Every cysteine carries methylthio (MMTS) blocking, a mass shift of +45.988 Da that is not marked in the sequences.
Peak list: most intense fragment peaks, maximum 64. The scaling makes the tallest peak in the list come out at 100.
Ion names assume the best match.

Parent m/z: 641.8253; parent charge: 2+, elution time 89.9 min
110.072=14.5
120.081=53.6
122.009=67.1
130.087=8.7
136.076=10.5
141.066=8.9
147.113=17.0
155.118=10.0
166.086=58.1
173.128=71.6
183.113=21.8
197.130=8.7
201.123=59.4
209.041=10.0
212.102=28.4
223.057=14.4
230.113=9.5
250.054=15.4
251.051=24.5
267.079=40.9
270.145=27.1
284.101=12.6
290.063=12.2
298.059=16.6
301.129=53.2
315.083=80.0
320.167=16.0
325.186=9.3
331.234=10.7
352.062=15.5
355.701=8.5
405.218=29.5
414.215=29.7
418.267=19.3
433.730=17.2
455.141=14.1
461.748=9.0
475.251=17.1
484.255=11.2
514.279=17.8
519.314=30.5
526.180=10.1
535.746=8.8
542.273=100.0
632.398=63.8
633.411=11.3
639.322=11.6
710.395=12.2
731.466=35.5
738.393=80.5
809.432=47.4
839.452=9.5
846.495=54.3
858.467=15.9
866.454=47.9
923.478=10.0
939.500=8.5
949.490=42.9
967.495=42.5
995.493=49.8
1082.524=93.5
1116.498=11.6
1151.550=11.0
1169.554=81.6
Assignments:
1082.524 y10+
1169.554 y11+
173.128 a2+
632.398 y6+
201.123 b2+
846.495 y8+
995.493 y9+
731.466 y7+
519.314 y5+
270.145 b3-H2O+
183.113 b2-H2O+
418.267 y4+
147.113 y1+
352.062 internal-SCD
1151.550 y11-H2O+
331.234 y3+
130.087 y1-NH3+
Sequence: LSSCDVLTSAIK 99%
Chemical formula: C53H95N13O19S2; Calculated monoisotopic mass: 1281.6309 Da; Intensity explained: 36%; Neutral mass: 1281.636 Da

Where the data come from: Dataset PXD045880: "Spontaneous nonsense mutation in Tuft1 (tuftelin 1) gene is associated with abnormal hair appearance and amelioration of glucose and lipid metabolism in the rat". Derived from Rattus norvegicus. Sample conditions: strain: BXH6 recombinant inbred; material: liver; genotype: Tuft1 nonsense mutant. The sample was digested using trypsin. Instrument: Orbitrap Exploris 480; fragmentation: HCD.